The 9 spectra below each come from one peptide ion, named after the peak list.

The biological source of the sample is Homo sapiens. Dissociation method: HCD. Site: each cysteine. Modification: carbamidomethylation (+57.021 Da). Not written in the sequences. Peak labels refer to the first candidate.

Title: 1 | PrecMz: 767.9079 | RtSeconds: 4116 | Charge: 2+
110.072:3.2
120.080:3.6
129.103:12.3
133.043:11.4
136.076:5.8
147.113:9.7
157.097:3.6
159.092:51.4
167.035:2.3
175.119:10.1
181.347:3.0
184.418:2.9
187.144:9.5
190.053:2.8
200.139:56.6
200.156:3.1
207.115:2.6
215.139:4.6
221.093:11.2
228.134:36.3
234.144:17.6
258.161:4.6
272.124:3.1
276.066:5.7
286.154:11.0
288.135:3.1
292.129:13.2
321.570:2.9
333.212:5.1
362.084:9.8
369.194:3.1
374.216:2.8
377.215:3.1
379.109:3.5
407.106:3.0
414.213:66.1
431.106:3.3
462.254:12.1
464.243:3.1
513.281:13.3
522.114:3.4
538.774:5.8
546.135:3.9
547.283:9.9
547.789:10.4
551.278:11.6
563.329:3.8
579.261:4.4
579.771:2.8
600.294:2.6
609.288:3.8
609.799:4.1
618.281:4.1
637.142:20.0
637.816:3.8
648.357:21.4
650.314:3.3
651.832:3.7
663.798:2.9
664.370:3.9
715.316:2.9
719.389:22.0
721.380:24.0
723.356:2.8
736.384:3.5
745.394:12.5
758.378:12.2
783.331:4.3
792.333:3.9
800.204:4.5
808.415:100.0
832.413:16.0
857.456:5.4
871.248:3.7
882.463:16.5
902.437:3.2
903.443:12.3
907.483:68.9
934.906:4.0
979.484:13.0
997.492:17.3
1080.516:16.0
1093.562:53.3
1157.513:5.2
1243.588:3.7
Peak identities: 175.119 -> y1 | 377.215 -> y3 | 464.243 -> y4 | 551.278 -> y5 | 664.370 -> y6 | 721.380 -> y7 | 808.415 -> y8 | 907.483 -> y9 | 1093.562 -> y10 | 547.283 -> y10++ | 538.774 -> y10-NH3++ | 651.832 -> y12-H2O++ | 414.213 -> internal-NLW | 513.281 -> internal-NLWV | 159.092 -> imm(W) | 547.789 -> y10++ M+1
First choice: GRNLWVSGLSSTTR as its M+1 isotope (highly likely, 85%)
Modified residues: none
Chemical formula: C65H108N22O21
Backbone bonds with an ion: 9 of 13

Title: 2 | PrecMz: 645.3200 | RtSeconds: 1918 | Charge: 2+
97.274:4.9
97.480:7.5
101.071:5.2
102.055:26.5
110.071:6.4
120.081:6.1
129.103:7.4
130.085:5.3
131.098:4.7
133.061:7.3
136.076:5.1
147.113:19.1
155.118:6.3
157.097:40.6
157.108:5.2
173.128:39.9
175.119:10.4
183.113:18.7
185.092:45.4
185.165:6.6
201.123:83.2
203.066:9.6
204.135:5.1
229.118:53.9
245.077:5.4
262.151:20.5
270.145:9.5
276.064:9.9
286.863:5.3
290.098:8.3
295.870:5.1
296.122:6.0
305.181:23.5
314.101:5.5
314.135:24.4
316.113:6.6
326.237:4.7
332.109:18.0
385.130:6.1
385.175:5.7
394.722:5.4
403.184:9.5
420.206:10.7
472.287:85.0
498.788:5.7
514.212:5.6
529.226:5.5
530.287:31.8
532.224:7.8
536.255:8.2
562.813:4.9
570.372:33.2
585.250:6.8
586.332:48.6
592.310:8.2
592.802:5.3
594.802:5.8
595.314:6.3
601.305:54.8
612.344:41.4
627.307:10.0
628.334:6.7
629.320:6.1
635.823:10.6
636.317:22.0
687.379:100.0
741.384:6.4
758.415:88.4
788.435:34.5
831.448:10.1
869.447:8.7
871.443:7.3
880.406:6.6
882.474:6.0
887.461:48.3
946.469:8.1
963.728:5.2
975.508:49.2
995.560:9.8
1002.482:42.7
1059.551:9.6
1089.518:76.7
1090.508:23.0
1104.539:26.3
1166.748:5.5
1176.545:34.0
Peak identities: 175.119 -> y1 | 262.151 -> y2 | 472.287 -> y4 | 586.332 -> y5 | 687.379 -> y6 | 758.415 -> y7 | 887.461 -> y8 | 1002.482 -> y9 | 1089.518 -> y10 | 1176.545 -> y11 | 201.123 -> b2 | 403.184 -> b4 | 532.224 -> b5 | 157.108 -> y1-H2O | 741.384 -> y7-NH3 | 869.447 -> y8-H2O | 536.255 -> y10-H2O++ | 183.113 -> b2-H2O | 270.145 -> b3-H2O | 385.175 -> b4-H2O | 514.212 -> b5-H2O | 585.250 -> b6-H2O | 173.128 -> a2 | 636.317 -> p-H2O++ | 203.066 -> internal-SD | 245.077 -> internal-DE | 290.098 -> internal-SSD | 314.101 -> internal-SDE-H2O | 316.113 -> internal-DEA | 332.109 -> internal-SDE | 102.055 -> imm(E)
First choice: LSSDEATNPISR (almost certain, 99%)
Modified residues: none
Chemical formula: C52H88N16O22
Precursor error: -0.4 ppm
Backbone bonds with an ion: 10 of 11

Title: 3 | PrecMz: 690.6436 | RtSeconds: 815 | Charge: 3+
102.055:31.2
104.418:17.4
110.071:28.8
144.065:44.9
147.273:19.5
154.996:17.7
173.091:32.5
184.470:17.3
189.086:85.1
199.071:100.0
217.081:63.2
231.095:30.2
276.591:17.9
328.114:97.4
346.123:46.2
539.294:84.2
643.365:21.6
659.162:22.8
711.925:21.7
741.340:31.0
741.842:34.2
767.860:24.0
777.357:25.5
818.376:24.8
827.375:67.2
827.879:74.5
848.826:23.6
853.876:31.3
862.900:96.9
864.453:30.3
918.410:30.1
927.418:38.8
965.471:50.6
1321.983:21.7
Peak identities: 539.294 -> y5 | 965.471 -> y9 | 741.340 -> y13++ | 827.375 -> y15++ | 862.900 -> y16++ | 927.418 -> y17++ | 217.081 -> b2 | 346.123 -> b3 | 767.860 -> y14-H2O++ | 818.376 -> y15-H2O++ | 918.410 -> y17-H2O++ | 199.071 -> b2-H2O | 328.114 -> b3-H2O | 189.086 -> a2 | 173.091 -> internal-AT | 231.095 -> internal-TE | 102.055 -> imm(E) | 110.071 -> imm(H) | 741.842 -> y13++ M+1 | 827.879 -> y15++ M+1
First choice: DTEATATDYHTTSHPGTHK (highly likely, 90%)
Modified residues: none
Chemical formula: C86H128N26O34
Precursor error: +0.2 ppm
Backbone bonds with an ion: 6 of 18

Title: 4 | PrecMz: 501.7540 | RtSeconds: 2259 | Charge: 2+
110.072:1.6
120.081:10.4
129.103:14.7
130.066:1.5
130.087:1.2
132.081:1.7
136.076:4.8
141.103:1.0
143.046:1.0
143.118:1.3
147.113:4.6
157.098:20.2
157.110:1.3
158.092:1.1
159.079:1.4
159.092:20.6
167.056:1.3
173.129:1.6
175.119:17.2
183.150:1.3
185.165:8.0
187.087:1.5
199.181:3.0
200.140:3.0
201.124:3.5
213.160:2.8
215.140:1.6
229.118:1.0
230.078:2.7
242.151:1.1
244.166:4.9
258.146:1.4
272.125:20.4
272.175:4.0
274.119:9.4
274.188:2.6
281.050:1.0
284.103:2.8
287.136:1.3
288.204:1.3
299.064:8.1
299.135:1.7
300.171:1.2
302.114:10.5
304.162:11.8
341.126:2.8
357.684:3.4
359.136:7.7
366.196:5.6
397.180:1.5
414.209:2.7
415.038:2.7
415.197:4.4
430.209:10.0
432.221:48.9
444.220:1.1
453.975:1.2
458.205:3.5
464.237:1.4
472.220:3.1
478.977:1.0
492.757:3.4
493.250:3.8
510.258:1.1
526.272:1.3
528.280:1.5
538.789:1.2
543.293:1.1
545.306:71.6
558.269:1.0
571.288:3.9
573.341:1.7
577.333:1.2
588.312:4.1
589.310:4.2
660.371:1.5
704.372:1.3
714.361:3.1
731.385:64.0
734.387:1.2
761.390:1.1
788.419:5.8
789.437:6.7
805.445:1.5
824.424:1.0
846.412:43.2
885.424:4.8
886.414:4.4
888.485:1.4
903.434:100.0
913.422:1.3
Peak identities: 175.119 -> y1 | 304.162 -> y2 | 432.221 -> y3 | 545.306 -> y4 | 731.385 -> y5 | 366.196 -> y5++ | 846.412 -> y6 | 903.434 -> y7 | 157.098 -> b2 | 272.125 -> b3 | 458.205 -> b4 | 571.288 -> b5 | 157.110 -> y1-H2O | 158.092 -> y1-NH3 | 287.136 -> y2-NH3 | 414.209 -> y3-H2O | 415.197 -> y3-NH3 | 528.280 -> y4-NH3 | 714.361 -> y5-NH3 | 357.684 -> y5-NH3++ | 885.424 -> y7-H2O | 886.414 -> y7-NH3 | 129.103 -> a2 | 430.209 -> a4 | 543.293 -> a5 | 242.151 -> internal-LQ | 272.175 -> internal-WL-CO | 274.119 -> internal-DW-CO | 300.171 -> internal-WL | 302.114 -> internal-DW | 359.136 -> internal-GDW | 472.220 -> internal-GDWL | 159.092 -> imm(W)
First choice: VGDWLQER (almost certain, 99%)
Modified residues: none
Chemical formula: C44H67N13O14
Precursor error: +0.4 ppm
Backbone bonds with an ion: 7 of 7

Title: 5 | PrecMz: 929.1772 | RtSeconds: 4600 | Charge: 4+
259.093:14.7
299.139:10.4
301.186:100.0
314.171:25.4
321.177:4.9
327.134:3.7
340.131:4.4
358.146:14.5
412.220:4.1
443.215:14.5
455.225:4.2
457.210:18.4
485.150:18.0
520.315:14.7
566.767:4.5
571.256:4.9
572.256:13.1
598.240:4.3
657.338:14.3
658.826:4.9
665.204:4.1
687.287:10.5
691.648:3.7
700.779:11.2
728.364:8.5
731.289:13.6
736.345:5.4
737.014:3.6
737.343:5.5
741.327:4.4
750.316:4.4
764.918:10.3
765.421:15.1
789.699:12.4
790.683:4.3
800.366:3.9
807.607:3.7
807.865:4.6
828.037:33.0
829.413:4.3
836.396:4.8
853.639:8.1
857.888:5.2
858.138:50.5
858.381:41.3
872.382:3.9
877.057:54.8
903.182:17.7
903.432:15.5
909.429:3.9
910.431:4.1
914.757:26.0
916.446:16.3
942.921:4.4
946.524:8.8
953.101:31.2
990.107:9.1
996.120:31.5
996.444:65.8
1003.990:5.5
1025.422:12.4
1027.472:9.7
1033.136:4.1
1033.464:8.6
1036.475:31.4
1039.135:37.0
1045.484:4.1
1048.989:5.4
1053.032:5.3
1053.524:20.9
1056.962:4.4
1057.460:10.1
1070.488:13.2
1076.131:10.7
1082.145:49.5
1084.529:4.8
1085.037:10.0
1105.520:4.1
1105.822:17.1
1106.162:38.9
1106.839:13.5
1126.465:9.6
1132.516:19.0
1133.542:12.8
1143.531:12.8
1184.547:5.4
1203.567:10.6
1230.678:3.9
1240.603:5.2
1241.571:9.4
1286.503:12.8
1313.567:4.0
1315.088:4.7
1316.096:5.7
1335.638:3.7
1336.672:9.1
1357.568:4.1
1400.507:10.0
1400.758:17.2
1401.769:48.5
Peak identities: 321.177 -> y3 | 657.338 -> y6 | 728.364 -> y7 | 829.413 -> y8 | 916.446 -> y9 | 1045.484 -> y10 | 1132.516 -> y11 | 566.767 -> y11++ | 1203.567 -> y12 | 658.826 -> y13++ | 1036.475 -> y20++ | 737.014 -> y21+++ | 789.699 -> y23+++ | 1241.571 -> y24++ | 828.037 -> y24+++ | 1315.088 -> y25++ | 877.057 -> y25+++ | 914.757 -> y26+++ | 953.101 -> y27+++ | 996.120 -> y28+++ | 1039.135 -> y29+++ | 1082.145 -> y30+++ | 1105.822 -> y31+++ | 1143.531 -> y32+++ | 857.888 -> y32++++ | 1027.472 -> b18++ | 314.171 -> internal-LAE | 443.215 -> internal-LAEE | 737.343 -> y21+++ M+1 | 858.138 -> y32++++ M+1 | 858.381 -> y32++++ M+2 | 1106.162 -> y31+++ M+1
First choice: RKLAEEEDLFDSAHPEEGDLDLASESTAHAQSSK as its M+1 isotope (highly likely, 90%)
Modified residues: none
Chemical formula: C155H242N44O62
Backbone bonds with an ion: 22 of 33

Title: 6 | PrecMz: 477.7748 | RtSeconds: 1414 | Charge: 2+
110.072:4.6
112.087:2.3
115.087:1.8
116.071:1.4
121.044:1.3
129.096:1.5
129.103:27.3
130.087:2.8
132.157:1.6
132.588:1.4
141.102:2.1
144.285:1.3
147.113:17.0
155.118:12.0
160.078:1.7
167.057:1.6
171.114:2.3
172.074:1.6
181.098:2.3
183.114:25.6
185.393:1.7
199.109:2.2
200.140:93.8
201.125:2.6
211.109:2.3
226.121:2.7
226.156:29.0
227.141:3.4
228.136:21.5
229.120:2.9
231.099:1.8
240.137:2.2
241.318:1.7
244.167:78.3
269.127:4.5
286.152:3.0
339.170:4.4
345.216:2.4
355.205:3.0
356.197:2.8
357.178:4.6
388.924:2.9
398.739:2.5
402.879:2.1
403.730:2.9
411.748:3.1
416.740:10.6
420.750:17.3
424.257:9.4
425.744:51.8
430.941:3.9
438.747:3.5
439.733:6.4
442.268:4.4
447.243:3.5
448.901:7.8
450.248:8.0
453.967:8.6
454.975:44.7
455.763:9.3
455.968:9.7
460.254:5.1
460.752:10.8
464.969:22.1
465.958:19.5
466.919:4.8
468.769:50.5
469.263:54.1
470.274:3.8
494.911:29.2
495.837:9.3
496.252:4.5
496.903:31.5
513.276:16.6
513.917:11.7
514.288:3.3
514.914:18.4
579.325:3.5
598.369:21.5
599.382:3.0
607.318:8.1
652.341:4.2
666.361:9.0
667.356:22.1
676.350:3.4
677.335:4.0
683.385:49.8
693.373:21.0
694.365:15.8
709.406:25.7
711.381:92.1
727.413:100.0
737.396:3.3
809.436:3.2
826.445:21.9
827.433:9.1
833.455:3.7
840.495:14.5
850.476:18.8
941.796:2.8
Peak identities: 147.113 -> y1 | 244.167 -> y2 | 345.216 -> y3 | 442.268 -> y4 | 598.369 -> y5 | 727.413 -> y6 | 840.495 -> y7 | 420.750 -> y7++ | 228.136 -> b2 | 357.178 -> b3 | 513.276 -> b4 | 711.381 -> b6 | 356.197 -> b6++ | 129.103 -> y1-H2O | 130.087 -> y1-NH3 | 226.156 -> y2-H2O | 227.141 -> y2-NH3 | 424.257 -> y4-H2O | 709.406 -> y6-H2O | 355.205 -> y6-H2O++ | 411.748 -> y7-H2O++ | 211.109 -> b2-NH3 | 339.170 -> b3-H2O | 496.252 -> b4-NH3 | 693.373 -> b6-H2O | 200.140 -> a2 | 683.385 -> a6 | 468.769 -> p-H2O++ | 469.263 -> p-NH3++ | 171.114 -> internal-PT-CO | 181.098 -> internal-PT-H2O | 199.109 -> internal-PT | 286.152 -> internal-ER | 112.087 -> imm(R-NH3)
First choice: NLERPTPK (almost certain, 99%)
Modified residues: none
Chemical formula: C41H71N13O13
Precursor error: +5.9 ppm
Backbone bonds with an ion: 7 of 7

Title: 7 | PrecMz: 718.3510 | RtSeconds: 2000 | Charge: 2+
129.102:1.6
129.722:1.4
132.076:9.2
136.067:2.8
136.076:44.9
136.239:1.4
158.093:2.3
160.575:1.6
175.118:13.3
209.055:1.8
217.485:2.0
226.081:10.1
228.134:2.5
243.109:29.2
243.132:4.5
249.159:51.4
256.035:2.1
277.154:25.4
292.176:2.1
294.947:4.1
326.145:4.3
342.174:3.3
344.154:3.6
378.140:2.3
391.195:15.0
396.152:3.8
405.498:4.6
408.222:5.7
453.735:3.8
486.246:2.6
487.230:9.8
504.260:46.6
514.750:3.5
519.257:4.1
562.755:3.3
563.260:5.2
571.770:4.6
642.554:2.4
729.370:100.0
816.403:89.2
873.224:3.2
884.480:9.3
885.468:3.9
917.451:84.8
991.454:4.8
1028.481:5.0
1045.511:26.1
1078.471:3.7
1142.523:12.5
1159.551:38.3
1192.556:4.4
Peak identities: 175.118 -> y1 | 504.260 -> y4 | 729.370 -> y6 | 816.403 -> y7 | 917.451 -> y8 | 1045.511 -> y9 | 1159.551 -> y10 | 277.154 -> b2 | 391.195 -> b3 | 519.257 -> b4 | 158.093 -> y1-NH3 | 486.246 -> y4-H2O | 487.230 -> y4-NH3 | 1028.481 -> y9-NH3 | 1142.523 -> y10-NH3 | 571.770 -> y10-NH3++ | 249.159 -> a2 | 228.134 -> internal-LN | 243.109 -> internal-NQ | 326.145 -> internal-NQT-H2O | 344.154 -> internal-NQT | 136.076 -> imm(Y)
First choice: YLNQTSPQPTMR (almost certain, 99%)
Modified residues: none
Chemical formula: C61H98N18O20S
Precursor error: -3.6 ppm
Backbone bonds with an ion: 7 of 11

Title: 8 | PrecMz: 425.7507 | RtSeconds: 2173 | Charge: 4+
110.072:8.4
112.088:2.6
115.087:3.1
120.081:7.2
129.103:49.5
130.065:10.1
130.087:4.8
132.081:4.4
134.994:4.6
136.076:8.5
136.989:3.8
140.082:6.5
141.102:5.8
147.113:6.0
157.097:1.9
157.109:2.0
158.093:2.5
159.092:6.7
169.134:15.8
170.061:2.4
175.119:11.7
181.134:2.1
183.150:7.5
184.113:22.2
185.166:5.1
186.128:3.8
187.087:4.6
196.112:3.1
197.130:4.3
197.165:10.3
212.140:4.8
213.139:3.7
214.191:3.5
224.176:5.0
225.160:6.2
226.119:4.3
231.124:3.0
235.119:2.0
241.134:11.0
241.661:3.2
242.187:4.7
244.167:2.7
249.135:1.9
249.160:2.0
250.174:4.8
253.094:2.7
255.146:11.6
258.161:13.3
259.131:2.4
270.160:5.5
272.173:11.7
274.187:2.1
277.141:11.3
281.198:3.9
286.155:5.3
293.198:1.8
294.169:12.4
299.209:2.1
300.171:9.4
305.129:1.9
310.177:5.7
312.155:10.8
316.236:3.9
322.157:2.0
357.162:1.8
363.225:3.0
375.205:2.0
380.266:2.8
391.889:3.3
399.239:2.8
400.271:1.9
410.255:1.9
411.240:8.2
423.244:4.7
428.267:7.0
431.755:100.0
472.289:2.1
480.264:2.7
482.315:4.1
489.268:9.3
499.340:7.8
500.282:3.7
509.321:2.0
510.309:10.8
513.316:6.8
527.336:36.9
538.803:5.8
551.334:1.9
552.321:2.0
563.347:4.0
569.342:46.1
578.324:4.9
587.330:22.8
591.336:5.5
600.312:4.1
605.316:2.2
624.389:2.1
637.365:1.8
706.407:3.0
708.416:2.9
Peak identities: 175.119 -> y1 | 272.173 -> y2 | 472.289 -> y4 | 569.342 -> y5 | 363.225 -> y6++ | 431.755 -> y7++ | 489.268 -> y8++ | 538.803 -> y9++ | 587.330 -> y10++ | 391.889 -> y10+++ | 242.187 -> b2 | 428.267 -> b3 | 527.336 -> b4 | 624.389 -> b5 | 157.109 -> y1-H2O | 158.093 -> y1-NH3 | 255.146 -> y2-NH3 | 551.334 -> y5-H2O | 552.321 -> y5-NH3 | 708.416 -> y6-NH3 | 423.244 -> y7-NH3++ | 480.264 -> y8-H2O++ | 578.324 -> y10-H2O++ | 224.176 -> b2-H2O | 225.160 -> b2-NH3 | 410.255 -> b3-H2O | 411.240 -> b3-NH3 | 509.321 -> b4-H2O | 510.309 -> b4-NH3 | 214.191 -> a2 | 400.271 -> a3 | 499.340 -> a4 | 169.134 -> internal-VP-CO | 197.130 -> internal-VP | 253.094 -> internal-DH | 258.161 -> internal-WV-CO | 286.155 -> internal-WV | 294.169 -> internal-HR | 300.171 -> internal-IW | 312.155 -> internal-PVD | 399.239 -> internal-IWV | 605.316 -> internal-PVDHR | 110.072 -> imm(H) | 112.088 -> imm(R-NH3) | 159.092 -> imm(W)
First choice: KIWVPVDHRPSLPR (almost certain, 99%)
Modified residues: none
Chemical formula: C79H126N24O18
Precursor error: +3.2 ppm
Backbone bonds with an ion: 11 of 13

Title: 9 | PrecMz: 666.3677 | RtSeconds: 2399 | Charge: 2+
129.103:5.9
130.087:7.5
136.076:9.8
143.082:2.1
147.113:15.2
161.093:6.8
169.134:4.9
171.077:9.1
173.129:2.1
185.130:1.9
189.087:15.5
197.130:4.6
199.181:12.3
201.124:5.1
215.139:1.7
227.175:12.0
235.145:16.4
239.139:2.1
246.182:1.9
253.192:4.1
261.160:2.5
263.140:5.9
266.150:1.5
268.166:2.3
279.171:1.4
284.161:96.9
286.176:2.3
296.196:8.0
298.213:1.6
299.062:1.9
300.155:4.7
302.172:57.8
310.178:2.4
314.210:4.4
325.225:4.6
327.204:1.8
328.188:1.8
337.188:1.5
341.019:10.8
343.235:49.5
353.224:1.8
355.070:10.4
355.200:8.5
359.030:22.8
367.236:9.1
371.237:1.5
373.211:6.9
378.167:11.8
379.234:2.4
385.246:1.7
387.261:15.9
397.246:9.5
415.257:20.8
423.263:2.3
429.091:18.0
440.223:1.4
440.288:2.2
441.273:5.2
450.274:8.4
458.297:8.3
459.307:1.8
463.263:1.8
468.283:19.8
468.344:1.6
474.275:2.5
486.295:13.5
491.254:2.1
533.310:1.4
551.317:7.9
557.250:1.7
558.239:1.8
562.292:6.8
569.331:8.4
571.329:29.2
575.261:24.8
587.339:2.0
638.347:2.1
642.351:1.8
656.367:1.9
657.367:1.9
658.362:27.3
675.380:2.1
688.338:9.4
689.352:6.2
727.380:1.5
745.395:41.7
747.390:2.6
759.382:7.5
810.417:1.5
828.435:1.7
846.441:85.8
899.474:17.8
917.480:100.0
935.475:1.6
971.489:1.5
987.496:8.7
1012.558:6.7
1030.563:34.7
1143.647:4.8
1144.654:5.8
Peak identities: 147.113 -> y1 | 246.182 -> y2 | 343.235 -> y3 | 474.275 -> y4 | 571.329 -> y5 | 658.362 -> y6 | 745.395 -> y7 | 846.441 -> y8 | 917.480 -> y9 | 1030.563 -> y10 | 1143.647 -> y11 | 189.087 -> b2 | 302.172 -> b3 | 415.257 -> b4 | 486.295 -> b5 | 587.339 -> b6 | 129.103 -> y1-H2O | 130.087 -> y1-NH3 | 325.225 -> y3-H2O | 727.380 -> y7-H2O | 828.435 -> y8-H2O | 899.474 -> y9-H2O | 1012.558 -> y10-H2O | 171.077 -> b2-H2O | 284.161 -> b3-H2O | 397.246 -> b4-H2O | 468.283 -> b5-H2O | 569.331 -> b6-H2O | 656.367 -> b7-H2O | 971.489 -> b10-H2O | 161.093 -> a2 | 387.261 -> a4 | 458.297 -> a5 | 657.367 -> p-H2O++ | 169.134 -> internal-PV-CO | 173.129 -> internal-SL-CO | 185.130 -> internal-LA | 197.130 -> internal-PV | 199.181 -> internal-LL-CO | 201.124 -> internal-SL | 227.175 -> internal-LL | 268.166 -> internal-LAT-H2O | 286.176 -> internal-LAT | 296.196 -> internal-SLL-H2O | 298.213 -> internal-LLA | 314.210 -> internal-SLL | 373.211 -> internal-LATS | 385.246 -> internal-SLLA | 1144.654 -> y11 M+1
First choice: TSLLATSSPMPVK (almost certain, 99%)
Modified residues: none
Chemical formula: C58H102N14O19S
Precursor error: +3.2 ppm
Backbone bonds with an ion: 11 of 12